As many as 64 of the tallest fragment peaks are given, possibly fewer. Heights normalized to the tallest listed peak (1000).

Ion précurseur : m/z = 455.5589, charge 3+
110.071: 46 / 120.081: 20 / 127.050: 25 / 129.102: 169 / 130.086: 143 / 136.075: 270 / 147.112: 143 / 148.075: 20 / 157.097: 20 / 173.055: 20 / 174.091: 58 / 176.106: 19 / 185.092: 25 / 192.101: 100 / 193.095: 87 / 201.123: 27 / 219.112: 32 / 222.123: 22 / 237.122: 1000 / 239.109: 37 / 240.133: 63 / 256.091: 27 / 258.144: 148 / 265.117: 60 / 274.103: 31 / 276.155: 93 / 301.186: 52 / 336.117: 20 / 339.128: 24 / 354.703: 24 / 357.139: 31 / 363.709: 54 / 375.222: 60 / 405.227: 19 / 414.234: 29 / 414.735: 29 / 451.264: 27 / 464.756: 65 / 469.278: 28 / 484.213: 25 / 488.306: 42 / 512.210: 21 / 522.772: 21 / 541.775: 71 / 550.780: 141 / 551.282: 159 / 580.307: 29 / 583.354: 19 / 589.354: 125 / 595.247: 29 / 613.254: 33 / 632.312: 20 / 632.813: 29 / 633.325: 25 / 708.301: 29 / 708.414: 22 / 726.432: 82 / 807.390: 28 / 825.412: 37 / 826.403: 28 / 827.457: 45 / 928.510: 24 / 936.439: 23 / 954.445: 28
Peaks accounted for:
mz,ion
110.071,immonium H
129.102,y1-H2O
130.086,y1-NH3
136.075,immonium Y
147.112,y1
173.055,int(GD)
237.122,a2
256.091,int(GDT-H2O)
258.144,y2-H2O
265.117,b2
274.103,int(GDT)
276.155,y2
336.117,int(YGD)
354.703,y6-H2O++
363.709,y6++
375.222,y3
405.227,y7-H2O++
414.234,y7++
414.735,y7++ M+1
451.264,int(HTLV)
464.756,y8++
488.306,y4
541.775,y10-H2O++
550.780,y10++
551.282,y10++ M+1
589.354,y5
632.312,y11++
632.813,y11++ M+1
827.457,y7
928.510,y8
Rank 1: TYGDTTHTLVEK, probability 0.99
Elemental formula: C59H93N15O22
Explained intensity: 73%
Backbone bonds with an ion: 10 of 11
From protein: 4-hydroxyphenylpyruvate dioxygenase (HPD, P32754)
Residues: 138-149
Protein's organism: Homo sapiens
Order not fixed by the main ion series: G3-D4

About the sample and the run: Sample origin: Homo sapiens. Tandem mass spectra were obtained by HCD.